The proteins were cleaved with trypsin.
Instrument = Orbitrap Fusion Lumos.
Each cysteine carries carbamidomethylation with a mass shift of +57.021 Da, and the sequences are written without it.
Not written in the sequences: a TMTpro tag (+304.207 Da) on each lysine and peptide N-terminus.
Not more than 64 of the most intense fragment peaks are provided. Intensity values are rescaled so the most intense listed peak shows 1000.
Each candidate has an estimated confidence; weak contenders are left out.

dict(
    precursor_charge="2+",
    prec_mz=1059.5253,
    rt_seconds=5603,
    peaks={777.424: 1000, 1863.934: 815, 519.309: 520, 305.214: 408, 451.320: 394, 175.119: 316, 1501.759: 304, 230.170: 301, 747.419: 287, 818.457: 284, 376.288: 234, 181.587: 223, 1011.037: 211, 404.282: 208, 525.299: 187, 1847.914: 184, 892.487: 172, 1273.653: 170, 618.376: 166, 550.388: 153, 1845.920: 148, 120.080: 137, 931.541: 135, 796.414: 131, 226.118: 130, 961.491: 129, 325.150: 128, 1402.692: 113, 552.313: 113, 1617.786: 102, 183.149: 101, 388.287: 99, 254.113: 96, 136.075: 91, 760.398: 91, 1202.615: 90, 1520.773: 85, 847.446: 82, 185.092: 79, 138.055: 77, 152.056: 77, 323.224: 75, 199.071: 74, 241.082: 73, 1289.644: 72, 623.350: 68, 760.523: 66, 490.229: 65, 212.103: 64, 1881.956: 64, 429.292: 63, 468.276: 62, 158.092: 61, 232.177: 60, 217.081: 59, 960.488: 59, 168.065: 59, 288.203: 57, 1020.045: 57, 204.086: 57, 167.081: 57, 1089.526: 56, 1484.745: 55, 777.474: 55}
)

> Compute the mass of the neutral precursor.
Mass (neutral) 2117.036 Da, computed as (m/z − 1.00728) × 2.

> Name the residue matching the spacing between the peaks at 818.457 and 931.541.
Here the gap is 113.084, a match for leucine or isoleucine (L/I) with its residue mass of 113.084.

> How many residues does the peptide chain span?
Length: 16 residues.

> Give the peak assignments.
136.075 is immonium Y, 158.092 is y1-NH3, 175.119 is y1, 226.118 is int PGA, 288.203 is y2, 305.214 is whole tag, 376.288 is a1, 404.282 is b1, 490.229 is int PGATY, 519.309 is b2, 552.313 is y4, 618.376 is b3, 623.350 is y5, 747.419 is b4, 760.398 is y7-NH3, 777.424 is y7, 818.457 is b5, 931.541 is b6, 960.488 is y9-H3PO4, 1089.526 is y10-H3PO4, 1202.615 is y11-H3PO4, 1273.653 is y12-H3PO4, 1402.692 is y13-H3PO4, 1501.759 is y14-H3PO4

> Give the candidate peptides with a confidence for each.
VDVEALENS(+79.97)PGATYIR
Confidence in the match: 99%

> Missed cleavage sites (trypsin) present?
No missed sites.